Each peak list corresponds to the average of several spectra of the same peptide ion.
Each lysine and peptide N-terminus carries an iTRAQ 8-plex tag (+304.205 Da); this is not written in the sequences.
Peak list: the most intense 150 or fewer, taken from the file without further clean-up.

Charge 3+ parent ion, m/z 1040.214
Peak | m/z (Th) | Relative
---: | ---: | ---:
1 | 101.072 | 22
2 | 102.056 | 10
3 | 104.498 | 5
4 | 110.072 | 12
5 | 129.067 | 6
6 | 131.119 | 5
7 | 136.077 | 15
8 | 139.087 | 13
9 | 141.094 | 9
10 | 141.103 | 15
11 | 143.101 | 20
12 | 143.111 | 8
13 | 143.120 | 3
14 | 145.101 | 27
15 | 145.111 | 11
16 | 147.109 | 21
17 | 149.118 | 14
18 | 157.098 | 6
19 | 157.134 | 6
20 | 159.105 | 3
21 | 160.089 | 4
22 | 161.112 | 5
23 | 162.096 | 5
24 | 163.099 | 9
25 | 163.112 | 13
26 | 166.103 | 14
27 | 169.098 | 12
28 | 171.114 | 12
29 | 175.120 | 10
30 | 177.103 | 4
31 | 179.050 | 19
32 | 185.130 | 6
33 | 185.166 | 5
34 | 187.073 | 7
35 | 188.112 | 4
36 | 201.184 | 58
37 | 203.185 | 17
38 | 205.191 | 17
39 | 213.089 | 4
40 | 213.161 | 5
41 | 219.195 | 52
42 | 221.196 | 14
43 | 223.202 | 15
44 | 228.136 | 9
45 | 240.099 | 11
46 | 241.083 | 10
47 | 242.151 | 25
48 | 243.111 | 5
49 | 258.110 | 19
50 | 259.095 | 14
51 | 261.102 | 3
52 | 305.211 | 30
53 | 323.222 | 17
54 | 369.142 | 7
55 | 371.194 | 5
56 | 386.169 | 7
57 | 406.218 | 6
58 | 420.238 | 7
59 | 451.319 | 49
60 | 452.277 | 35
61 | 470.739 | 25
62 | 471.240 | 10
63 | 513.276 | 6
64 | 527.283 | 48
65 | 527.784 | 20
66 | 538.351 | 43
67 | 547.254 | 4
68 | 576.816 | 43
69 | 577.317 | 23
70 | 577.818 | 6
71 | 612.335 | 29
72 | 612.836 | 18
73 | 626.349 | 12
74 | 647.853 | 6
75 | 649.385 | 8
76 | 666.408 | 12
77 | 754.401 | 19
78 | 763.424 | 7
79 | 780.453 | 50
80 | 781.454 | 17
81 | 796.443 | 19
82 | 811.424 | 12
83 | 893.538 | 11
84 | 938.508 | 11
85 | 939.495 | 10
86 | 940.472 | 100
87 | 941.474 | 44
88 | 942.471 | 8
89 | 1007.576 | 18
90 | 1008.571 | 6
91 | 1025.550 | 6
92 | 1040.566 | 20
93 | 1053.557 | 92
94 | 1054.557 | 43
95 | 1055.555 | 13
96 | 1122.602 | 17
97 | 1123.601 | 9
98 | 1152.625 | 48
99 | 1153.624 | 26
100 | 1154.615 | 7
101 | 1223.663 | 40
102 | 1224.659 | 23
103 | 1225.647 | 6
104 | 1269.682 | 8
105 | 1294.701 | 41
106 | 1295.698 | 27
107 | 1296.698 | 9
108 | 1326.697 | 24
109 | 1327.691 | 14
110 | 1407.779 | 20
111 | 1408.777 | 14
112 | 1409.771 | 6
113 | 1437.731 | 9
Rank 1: FSSQGEIVAALQEQGFDNINQSK, probability 99%
Modified residues: only the fixed ones | Molecular formula: C122[13C]14H216N36[15N]2O45 | Calculated mass: 3117.6192 Da | Matched intensity: 58% | Cleavages seen: 19 of 22 | Protein's organism: Escherichia coli
Peak identities: 101.072: immonium Q | 102.056: immonium E | 143.120: internal VA-28 | 157.134: internal AL-28 | 171.114: internal VA | 185.130: internal AL | 185.166: internal IV-28 | 187.073: internal GE | 213.161: internal IV | 228.136: internal NI | 240.099: internal QE-18 | 242.151: internal LQ | 243.111: internal NQ | 258.110: internal QE | 305.211: cleaved tag | 371.194: internal LQE | 386.169: internal QEQ | 451.319: y1 | 452.277: b1 | 538.351: y2 | 626.349: b3 | 649.385: y3-17 | 666.408: y3 | 754.401: b4 | 763.424: y4-17 | 780.453: y4 | 781.454: y4 13C | 811.424: b5 | 893.538: y5 | 939.495: y14-18^2 | 940.472: b6 | 941.474: b6 13C | 942.471: b6 13C2 | 1007.576: y6 | 1008.571: y6 13C | 1025.550: a7 | 1053.557: b7 | 1054.557: b7 13C | 1055.555: b7 13C2 | 1122.602: y7 | 1123.601: y7 13C | 1152.625: b8 | 1153.624: b8 13C | 1154.615: b8 13C2 | 1223.663: b9 | 1224.659: b9 13C | 1225.647: b9 13C2 | 1269.682: y8 | 1294.701: b10 | 1295.698: b10 13C | 1296.698: b10 13C2 | 1326.697: y9 | 1327.691: y9 13C | 1407.779: b11 | 1408.777: b11 13C | 1409.771: b11 13C2 | 1437.731: y10-17

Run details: Sampled organism(s): Escherichia coli. Ions fragmented via HCD.